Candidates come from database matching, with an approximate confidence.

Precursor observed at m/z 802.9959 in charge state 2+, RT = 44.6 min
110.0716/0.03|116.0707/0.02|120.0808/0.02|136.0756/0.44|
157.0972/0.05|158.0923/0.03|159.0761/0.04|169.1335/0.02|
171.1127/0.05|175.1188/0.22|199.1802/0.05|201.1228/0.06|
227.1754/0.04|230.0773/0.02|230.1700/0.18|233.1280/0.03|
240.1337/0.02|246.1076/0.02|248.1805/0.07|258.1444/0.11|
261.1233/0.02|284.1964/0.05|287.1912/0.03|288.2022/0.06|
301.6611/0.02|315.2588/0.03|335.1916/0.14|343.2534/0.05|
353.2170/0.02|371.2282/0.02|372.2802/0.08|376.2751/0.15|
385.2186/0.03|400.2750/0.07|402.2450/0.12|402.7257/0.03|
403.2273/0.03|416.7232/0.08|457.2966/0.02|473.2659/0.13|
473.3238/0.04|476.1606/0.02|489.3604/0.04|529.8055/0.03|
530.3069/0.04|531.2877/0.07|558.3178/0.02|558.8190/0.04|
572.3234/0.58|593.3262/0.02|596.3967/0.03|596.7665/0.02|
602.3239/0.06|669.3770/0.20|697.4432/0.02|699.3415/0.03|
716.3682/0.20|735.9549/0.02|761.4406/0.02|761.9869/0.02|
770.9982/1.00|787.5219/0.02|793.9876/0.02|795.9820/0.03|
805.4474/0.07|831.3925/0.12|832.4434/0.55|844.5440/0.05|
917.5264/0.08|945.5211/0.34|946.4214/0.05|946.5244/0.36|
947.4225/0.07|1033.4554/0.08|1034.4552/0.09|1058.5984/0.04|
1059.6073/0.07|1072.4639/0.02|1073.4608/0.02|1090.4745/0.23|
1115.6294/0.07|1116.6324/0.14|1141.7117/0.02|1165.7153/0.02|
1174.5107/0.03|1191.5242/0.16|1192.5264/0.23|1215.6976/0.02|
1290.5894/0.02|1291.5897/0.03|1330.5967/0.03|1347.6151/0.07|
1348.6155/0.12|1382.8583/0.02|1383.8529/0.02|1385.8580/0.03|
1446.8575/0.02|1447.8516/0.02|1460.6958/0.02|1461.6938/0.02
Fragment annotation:
770.9982: p-CH4SO^2+
230.1700: cleaved tag
376.2751: y1
1116.6324: b10
372.2802: a2
400.2750: b2
844.5440: y7
489.3604: y2
287.1912: b1
596.3967: b4-CH4SO
1141.7117: y10-CH4SO
697.4432: b5-CH4SO
1165.7153: b11-CH4SO
761.4406: b5
787.5219: y6
793.9876: p-H2O^2+
Proposed peptide: (+229.16)-GIM(+15.99)LTGGGALLK(+229.16), 0.90
Elemental formula: C66[13C]8H131N15[15N]2O19S
Theoretical neutral mass: 1603.9737 Da
Error: +2.2 ppm
Protein match: Cell shape-determining protein MreB (mreB, A0A6P1ZK34)
Position in protein: 290-301
Order not shown by the fragments: M3-T5, G7-L10
Probably mixed in: (+229.16)-LGGDPYLIGVTGSDDNAENLR [z=3] - y1 175.1188, y2 288.2022, y3 402.2450, b3 457.2966, y4 531.2877, b4 572.3234, y5 602.3239, b5 669.3770, y6 716.3682, y7 831.3925, b6 832.4434, b7 945.5211, y8 946.4214, y9 1033.4554, y10 1090.4745, b9 1115.6294, y11 1191.5242, y12 1290.5894, y13 1347.6151, y14 1460.6958

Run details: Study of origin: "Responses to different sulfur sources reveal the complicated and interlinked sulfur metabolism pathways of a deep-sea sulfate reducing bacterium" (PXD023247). Material from Oceanidesulfovibrio marinus was analysed. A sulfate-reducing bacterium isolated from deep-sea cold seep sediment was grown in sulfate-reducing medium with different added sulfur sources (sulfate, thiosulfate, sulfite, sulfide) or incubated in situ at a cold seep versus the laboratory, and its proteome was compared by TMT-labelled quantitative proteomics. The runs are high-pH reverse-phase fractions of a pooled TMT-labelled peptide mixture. enzyme=trypsin. Fragmentation: HCD; instrument: Q Exactive Plus.